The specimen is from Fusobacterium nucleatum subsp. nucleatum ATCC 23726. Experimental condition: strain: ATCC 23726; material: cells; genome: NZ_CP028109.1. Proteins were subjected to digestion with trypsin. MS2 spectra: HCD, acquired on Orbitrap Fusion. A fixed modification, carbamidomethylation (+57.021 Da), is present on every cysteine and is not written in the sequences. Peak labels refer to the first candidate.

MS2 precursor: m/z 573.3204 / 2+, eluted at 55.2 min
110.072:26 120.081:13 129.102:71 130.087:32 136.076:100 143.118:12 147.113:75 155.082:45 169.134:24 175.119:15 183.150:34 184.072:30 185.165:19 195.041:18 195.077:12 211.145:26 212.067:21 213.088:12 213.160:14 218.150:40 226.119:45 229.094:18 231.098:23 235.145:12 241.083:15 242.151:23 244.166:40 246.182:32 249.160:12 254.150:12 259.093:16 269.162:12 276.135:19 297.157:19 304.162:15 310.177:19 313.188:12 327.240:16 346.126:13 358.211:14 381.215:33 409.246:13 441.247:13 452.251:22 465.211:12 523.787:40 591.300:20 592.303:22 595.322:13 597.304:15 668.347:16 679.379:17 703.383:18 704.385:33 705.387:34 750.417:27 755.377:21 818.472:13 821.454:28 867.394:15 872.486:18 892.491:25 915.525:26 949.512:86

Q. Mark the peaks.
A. 136.076 [imm Y], 949.512 [y_10], 147.113 [y_1], 129.102 [y_1-18], 226.119 [internal PGA], 218.150 [y_2], 523.787 [y_11(2+)], 381.215 [y_3], 130.087 [y_1-17], 821.454 [y_8], 750.417 [y_7], 892.491 [y_9], 169.134 [a_2], 452.251 [y_4], 297.157 [internal PGAA], 679.379 [y_6], 254.150 [b_3]

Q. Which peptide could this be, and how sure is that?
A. VPGAAANLAYAK [99%]